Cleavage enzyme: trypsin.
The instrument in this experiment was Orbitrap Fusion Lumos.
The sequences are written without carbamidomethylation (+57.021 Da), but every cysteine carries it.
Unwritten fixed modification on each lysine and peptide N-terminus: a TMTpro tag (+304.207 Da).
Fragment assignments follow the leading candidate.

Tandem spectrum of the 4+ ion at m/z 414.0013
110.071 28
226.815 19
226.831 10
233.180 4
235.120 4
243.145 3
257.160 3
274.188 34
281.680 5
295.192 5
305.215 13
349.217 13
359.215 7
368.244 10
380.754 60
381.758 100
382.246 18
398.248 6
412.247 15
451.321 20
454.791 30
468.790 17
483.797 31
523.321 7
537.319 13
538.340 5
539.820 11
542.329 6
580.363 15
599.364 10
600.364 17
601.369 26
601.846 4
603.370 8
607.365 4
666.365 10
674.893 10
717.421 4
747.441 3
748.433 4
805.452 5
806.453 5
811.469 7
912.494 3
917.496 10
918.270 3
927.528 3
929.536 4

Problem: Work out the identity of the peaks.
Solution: 110.071 (immonium H), 451.321 (y1), 468.790 (b5 2+), 412.247 (b4 2+), 580.363 (y2), 305.215 (tag ion), 537.319 (b6 2+), 359.215 (y3 2+), 295.192 (b2 2+), 281.680 (y2-H2O 2+), 601.846 (b7 2+), 717.421 (y3)

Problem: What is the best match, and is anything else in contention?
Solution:
- QRPHLHEK (confidence 99%)

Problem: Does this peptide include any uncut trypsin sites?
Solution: Count: 0.

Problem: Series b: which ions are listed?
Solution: b2, b4, b5, b6 and b7.

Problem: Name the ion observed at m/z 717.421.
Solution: The signal at m/z 717.421 is annotated y3: the last 3 residues (HEK), charge 1+.

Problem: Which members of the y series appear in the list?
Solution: y1, y2 and y3.